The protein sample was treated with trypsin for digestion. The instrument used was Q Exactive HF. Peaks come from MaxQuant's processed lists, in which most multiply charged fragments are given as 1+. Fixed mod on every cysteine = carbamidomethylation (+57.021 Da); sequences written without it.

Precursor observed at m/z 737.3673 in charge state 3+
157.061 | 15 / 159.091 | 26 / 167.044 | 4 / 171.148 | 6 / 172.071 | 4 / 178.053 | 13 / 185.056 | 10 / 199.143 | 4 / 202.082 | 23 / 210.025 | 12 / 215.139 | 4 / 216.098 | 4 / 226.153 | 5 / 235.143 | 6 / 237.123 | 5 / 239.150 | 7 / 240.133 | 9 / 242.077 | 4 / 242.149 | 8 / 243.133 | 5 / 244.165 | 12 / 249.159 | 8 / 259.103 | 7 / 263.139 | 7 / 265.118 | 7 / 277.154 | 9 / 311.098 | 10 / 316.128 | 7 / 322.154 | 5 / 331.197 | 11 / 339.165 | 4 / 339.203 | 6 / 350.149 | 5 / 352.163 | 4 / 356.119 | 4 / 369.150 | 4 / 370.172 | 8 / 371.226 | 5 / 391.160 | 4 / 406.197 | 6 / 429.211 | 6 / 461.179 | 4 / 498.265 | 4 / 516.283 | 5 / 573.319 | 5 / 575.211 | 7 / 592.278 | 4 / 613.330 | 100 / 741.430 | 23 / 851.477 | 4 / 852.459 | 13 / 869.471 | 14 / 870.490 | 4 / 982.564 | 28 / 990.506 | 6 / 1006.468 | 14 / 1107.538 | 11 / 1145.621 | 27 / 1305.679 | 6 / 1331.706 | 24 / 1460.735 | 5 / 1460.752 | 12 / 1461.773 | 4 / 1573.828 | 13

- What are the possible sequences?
  #1 SNGNTYLEWYLQKPGQSPK	99%

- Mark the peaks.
  * 159.091 = W immonium
* 172.071 = NG internal
* 185.056 = b2-17
* 202.082 = b2
* 215.139 = LE-28 internal
* 216.098 = NT internal
* 226.153 = y2-18
* 237.123 = TY-28 internal
* 242.077 = b3-17
* 242.149 = LQ internal
* 243.133 = LE internal
* 244.165 = y2
* 249.159 = YL-28 internal
* 259.103 = b3
* 265.118 = TY internal
* 277.154 = YL internal
* 316.128 = EW internal
* 322.154 = WY-28 internal
* 331.197 = y3
* 350.149 = WY internal
* 356.119 = b4-17
* 370.172 = PGQS internal
* 406.197 = YLE internal
* 429.211 = LEW internal
* 498.265 = y5-18
* 516.283 = y5
* 573.319 = y10^2
* 592.278 = YLEW internal
* 613.330 = y6
* 741.430 = y7
* 851.477 = y8-18
* 852.459 = y8-17
* 869.471 = y8
* 982.564 = y9
* 1145.621 = y10
* 1331.706 = y11
* 1460.752 = y12
* 1573.828 = y13

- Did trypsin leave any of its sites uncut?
  Missed cleavages: none.